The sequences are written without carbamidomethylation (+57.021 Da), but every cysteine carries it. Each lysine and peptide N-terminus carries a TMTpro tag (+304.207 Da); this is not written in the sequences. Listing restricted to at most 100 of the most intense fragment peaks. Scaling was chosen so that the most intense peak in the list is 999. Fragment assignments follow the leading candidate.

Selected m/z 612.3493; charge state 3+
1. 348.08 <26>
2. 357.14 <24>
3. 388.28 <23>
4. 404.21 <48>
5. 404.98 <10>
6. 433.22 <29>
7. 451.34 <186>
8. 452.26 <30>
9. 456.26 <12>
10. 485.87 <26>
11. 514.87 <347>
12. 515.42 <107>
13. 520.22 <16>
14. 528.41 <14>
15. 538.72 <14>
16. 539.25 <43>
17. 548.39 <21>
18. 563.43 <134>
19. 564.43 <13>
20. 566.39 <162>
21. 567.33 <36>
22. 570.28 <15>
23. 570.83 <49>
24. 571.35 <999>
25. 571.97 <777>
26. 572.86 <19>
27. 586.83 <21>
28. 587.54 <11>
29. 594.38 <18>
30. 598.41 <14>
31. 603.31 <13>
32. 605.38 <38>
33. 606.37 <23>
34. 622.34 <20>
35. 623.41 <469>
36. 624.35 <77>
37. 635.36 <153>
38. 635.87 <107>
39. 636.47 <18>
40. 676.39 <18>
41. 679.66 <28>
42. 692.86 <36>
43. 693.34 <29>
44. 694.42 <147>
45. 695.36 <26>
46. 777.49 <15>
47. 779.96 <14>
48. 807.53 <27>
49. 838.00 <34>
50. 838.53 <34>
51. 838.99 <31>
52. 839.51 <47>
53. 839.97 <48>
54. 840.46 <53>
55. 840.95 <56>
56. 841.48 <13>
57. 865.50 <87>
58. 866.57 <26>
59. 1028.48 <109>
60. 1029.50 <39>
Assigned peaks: y5^2 = 404.21 | y1 = 451.34 | y6^2 = 485.87 | b5^2 = 514.87 | y2 or b2 = 566.39 | b6^2 = 571.35 | y3-18 = 605.38 | y3 = 623.41 | y3 13C = 624.35 | y8^2 or b8^2 = 635.36 | y4 = 694.42 | y4 13C = 695.36 | y5 = 807.53 | b4 = 865.50 | b4 13C = 866.57 | b5 = 1028.48 | b5 13C = 1029.50
Call: FNLWYLAGDK (99%)
Modified residues: only the fixed ones
Calculated monoisotopic mass: 1834.0275 Da
Error: -0.8 ppm
Bond coverage: 5 of 9
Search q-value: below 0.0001
Protein: Nickel ABC transporter, periplasmic nickel-binding protein nikA2 (KY5_0784c, A0A291Q2H3)
Taxon: Streptomyces formicae
Neutral mass: 1834.026 Da

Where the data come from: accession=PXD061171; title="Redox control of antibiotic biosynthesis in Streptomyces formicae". The sample derives from Streptomyces formicae. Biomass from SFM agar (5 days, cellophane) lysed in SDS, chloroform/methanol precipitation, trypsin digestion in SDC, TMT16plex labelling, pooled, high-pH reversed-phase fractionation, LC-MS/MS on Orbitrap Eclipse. Sample details: material: whole-cell biomass; medium: SFM agar; time: 5 days growth. Proteins were digested with trypsin. Setup: Orbitrap Eclipse, CID. MS2 resolution: low (0.5 m/z tolerance).